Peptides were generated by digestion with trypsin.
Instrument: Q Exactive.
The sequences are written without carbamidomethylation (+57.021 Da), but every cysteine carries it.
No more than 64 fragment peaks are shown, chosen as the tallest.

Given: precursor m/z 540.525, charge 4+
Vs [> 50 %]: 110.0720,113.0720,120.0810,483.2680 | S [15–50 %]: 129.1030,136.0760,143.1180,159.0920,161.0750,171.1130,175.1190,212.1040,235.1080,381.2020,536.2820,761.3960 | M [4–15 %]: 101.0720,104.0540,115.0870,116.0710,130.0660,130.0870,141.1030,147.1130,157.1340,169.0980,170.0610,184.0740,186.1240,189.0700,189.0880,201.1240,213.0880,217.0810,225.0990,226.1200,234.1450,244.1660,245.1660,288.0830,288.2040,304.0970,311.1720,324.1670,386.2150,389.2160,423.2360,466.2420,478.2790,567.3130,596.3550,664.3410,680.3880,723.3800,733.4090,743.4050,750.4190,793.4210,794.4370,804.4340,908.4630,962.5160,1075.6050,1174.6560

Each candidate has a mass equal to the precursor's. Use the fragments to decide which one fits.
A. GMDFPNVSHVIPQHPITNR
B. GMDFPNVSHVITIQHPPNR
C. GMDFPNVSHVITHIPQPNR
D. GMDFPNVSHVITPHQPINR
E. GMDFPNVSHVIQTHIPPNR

E fits best.

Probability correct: 0.99
What each peak is:
| m/z | ion |
|---|---|
| 101.07 | imm(Q) |
| 104.05 | imm(M) |
| 110.07 | imm(H) |
| 120.08 | imm(F) |
| 161.08 | a2 |
| 175.12 | y1 |
| 189.07 | b2 |
| 304.10 | b3 |
| 311.17 | internal-PNV |
| 324.17 | internal-VSH |
| 386.22 | y3 |
| 423.24 | internal-VSHV |
| 466.24 | y4-NH3 |
| 478.28 | internal-HVIQ |
| 483.27 | y4 |
| 596.36 | y5 |
| 733.41 | y6 |
| 962.52 | y8 |
| 1075.61 | y9 |
| 1174.66 | y10 |